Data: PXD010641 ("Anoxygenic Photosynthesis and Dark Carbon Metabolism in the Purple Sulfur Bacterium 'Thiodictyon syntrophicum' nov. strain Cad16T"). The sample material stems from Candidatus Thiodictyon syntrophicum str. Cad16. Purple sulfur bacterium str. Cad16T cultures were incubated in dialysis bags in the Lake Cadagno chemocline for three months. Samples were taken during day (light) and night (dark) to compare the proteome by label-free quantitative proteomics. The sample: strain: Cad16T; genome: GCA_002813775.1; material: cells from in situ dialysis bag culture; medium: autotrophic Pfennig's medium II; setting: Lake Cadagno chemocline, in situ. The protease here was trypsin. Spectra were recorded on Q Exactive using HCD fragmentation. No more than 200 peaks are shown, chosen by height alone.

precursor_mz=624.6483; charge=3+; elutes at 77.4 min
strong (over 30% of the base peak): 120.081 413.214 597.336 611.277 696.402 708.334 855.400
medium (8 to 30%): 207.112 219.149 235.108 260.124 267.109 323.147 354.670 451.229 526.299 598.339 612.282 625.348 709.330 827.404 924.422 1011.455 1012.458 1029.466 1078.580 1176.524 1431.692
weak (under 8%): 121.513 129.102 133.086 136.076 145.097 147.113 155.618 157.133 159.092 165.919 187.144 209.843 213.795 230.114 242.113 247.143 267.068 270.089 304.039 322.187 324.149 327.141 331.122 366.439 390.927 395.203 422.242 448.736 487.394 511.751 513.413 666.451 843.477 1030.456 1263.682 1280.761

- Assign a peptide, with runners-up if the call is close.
  1. [-17.0265]-QLDRDPFSSFVAIHEK [confident]

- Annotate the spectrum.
  120.08 immonium F | 129.10 y(1)-H2O | 147.11 y(1) | 207.11 y(3)^2 | 219.15 FV-CO internal | 235.11 FS internal | 247.14 FV internal | 267.11 HE internal | 322.19 AIH internal | 354.67 b(6)^2 | 395.20 y(3)-H2O | 413.21 y(3) | 422.24 y(7)^2 | 451.23 AIHE internal | 526.30 y(4) | 597.34 y(5) | 598.34 y(5) M+1 | 611.28 b(5) | 612.28 b(5) M+1 | 696.40 y(6) | 708.33 b(6) | 827.40 a(7) | 843.48 y(7) | 855.40 b(7) | 924.42 b(8)-H2O | 1011.46 b(9)-H2O | 1012.46 b(9)-H2O M+1 | 1029.47 b(9) | 1176.52 b(10)

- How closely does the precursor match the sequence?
  Theoretical m/z 624.6477; mass error +0.9 ppm.

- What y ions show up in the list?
  y1, y3, y4, y5, y6 and y7.

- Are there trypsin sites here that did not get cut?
  1, C-terminal to R4.

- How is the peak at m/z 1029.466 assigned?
  Identity of m/z 1029.466: b(9) - the first 9 residues (QLDRDPFSS), charge 1+.